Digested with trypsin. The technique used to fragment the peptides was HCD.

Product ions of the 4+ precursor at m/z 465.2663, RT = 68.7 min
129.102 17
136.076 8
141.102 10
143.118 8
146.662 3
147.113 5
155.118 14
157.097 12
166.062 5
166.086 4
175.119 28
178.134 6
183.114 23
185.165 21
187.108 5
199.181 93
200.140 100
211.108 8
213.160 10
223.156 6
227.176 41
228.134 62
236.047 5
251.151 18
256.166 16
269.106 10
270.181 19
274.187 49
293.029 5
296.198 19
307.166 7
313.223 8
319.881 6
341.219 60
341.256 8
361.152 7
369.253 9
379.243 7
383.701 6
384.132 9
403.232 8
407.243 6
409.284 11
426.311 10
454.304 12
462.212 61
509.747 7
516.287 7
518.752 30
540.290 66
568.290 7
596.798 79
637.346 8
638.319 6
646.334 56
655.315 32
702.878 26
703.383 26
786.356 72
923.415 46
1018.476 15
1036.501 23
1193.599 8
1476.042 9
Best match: LLNIIVGVLHMDHEVR (0.99)
Mods: none
Calculated mass: 1857.0295 Da
Intensity explained: 83%
Cleavages seen: 14 of 15
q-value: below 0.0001
Measured neutral mass: 1857.036 Da
Order not shown by the fragments: none
Fragment matches: {"129.102": "internal VG-CO", "157.097": "internal VG", "175.119": "y1", "185.165": "internal IV-CO", "199.181": "a2", "200.140": "internal LN-CO", "213.160": "internal IV", "223.156": "internal LH-CO", "227.176": "b2", "228.134": "internal LN", "251.151": "internal LH", "256.166": "internal VGV", "269.106": "internal HM", "270.181": "internal IVG", "274.187": "y2", "313.223": "a3", "341.219": "b3", "369.253": "internal IVGV", "384.132": "internal HMD", "403.232": "y3", "407.243": "internal GVLH", "426.311": "a4", "454.304": "b4", "462.212": "y7++", "509.747": "y8-H2O++", "518.752": "y8++", "540.290": "y4", "568.290": "y9++", "596.798": "y10++", "646.334": "y11++", "655.315": "y5", "702.878": "y12++", "703.383": "y12++ M+1", "786.356": "y6", "923.415": "y7", "1036.501": "y8"}